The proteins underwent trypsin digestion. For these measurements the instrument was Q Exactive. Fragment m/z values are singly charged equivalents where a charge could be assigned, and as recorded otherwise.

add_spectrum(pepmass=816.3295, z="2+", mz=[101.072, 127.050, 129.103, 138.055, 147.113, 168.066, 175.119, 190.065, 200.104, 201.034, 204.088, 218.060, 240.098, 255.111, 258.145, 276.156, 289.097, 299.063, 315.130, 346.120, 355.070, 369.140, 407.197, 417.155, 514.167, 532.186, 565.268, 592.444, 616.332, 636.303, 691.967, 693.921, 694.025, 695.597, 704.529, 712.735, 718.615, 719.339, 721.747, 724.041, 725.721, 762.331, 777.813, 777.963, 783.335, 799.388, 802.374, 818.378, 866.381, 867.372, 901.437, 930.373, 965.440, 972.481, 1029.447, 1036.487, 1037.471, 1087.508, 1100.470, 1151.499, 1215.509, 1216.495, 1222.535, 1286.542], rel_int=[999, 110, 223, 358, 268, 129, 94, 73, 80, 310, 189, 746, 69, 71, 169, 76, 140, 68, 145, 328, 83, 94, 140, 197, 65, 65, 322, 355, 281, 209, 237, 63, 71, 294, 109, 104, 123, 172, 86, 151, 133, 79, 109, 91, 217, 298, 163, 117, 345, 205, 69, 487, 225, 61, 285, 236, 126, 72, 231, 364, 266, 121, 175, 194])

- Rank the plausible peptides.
  1. GC(cam)QADAVM(ox)M(ox)AGTMEK (very strong)

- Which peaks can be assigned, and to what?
  101.072 imm. Q; 129.103 y1-H2O; 147.113 y1; 190.065 a2; 218.060 b2; 258.145 y2-H2O; 276.156 y2; 315.130 QAD internal; 346.120 b3; 407.197 y3; 417.155 b4; 514.167 b5-H2O; 532.186 b5; 565.268 y5; 636.303 y6; 719.339 y7-CH4SO; 783.335 y7; 866.381 y8-CH4SO; 930.373 y8; 965.440 y9-CH4SO; 1029.447 y9; 1036.487 y10-CH4SO; 1100.470 y10; 1215.509 y11; 1286.542 y12

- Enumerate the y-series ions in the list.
  y1, y2, y3, y5, y6, y7, y8, y9, y10, y11 and y12.

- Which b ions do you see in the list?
  b2, b3, b4 and b5.

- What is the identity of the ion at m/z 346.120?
  m/z: 346.120 | Ion: b3 | Description: the first 3 residues (GCQ), charge 1+

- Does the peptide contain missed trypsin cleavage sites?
  None were missed.